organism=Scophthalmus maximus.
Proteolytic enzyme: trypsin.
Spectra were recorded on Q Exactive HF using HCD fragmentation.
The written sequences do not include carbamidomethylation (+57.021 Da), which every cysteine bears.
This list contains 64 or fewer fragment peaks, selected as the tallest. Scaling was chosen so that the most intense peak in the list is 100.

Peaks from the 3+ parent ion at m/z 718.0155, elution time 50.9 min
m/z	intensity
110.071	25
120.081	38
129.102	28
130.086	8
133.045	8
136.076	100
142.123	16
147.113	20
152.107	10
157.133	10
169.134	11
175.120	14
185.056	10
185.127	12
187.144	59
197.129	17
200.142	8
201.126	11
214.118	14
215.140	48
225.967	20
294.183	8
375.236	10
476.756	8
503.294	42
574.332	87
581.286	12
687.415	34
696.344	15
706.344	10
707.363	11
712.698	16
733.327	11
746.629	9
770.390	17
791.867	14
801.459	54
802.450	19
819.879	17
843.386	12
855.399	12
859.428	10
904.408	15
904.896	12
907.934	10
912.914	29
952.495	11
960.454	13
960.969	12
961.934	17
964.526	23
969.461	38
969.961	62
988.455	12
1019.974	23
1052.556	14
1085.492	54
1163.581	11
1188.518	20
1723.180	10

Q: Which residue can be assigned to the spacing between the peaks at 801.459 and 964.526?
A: The separation is 163.067, consistent with tyrosine (Y) at residue mass 163.063.

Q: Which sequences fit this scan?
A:
* LTLDAGHDDSYYNLAQSLR, 99%

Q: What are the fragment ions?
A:
  175.120 y1+
  375.236 y3+
  503.294 y4+
  574.332 y5+
  687.415 y6+
  801.459 y7+
  964.526 y8+
  819.879 y14++
  855.399 y15++
  912.914 y16++
  969.461 y17++
  1019.974 y18++
  215.140 b2+
  1188.518 b11+
  904.408 y16-NH3++
  960.454 y17-H2O++
  197.129 b2-H2O+
  187.144 a2+
  157.133 int LA-CO
  185.127 int LA
  201.126 int SL
  110.071 imm(H)
  136.076 imm(Y)
  969.961 y17++ 13C

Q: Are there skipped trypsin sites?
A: It has none.

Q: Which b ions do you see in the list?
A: b2 and b11.